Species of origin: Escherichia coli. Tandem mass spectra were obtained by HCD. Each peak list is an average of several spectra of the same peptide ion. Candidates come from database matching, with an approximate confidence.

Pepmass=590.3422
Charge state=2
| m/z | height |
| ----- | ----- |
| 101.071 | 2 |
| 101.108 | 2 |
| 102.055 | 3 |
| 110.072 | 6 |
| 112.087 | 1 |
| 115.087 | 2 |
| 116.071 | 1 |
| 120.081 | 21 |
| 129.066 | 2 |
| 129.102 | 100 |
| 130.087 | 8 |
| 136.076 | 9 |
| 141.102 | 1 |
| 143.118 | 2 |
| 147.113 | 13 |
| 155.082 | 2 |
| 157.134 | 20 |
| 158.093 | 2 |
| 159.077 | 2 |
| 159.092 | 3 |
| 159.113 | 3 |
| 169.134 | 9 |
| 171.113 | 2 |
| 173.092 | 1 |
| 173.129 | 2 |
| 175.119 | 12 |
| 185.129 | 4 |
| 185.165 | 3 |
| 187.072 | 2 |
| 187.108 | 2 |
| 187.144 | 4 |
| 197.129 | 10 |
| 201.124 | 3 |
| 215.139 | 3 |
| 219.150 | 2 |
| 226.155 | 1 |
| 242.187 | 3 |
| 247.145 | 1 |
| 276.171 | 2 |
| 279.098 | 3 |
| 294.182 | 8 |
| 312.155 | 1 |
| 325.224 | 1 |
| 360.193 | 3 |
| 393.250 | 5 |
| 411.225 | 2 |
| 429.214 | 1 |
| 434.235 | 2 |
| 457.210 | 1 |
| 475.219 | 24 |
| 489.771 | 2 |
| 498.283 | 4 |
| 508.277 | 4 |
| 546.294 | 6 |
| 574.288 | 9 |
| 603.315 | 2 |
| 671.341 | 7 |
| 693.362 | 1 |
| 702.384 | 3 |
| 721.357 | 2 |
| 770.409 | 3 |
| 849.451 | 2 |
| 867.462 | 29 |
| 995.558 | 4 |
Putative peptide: AIKPVYDVFK, probability 0.99
Residues whose order the peaks leave open: A1-I2
Ion assignments:
imm K: 101.108
imm F: 120.081
y1-H2O: 129.102
y1-NH3: 130.087
imm Y: 136.076
y1: 147.113
a2: 157.134
b2: 185.129
y2-H2O: 276.171
y2: 294.182
internal KPV: 325.224
internal PVY: 360.193
y3: 393.250
y7 2+: 434.235
internal PVYD: 475.219
y8-NH3 2+: 489.771
y8 2+: 498.283
y4: 508.277
internal PVYDV: 574.288
y5: 671.341
internal PVYDVF: 721.357
y6: 770.409
y7-H2O: 849.451
y7: 867.462
y8: 995.558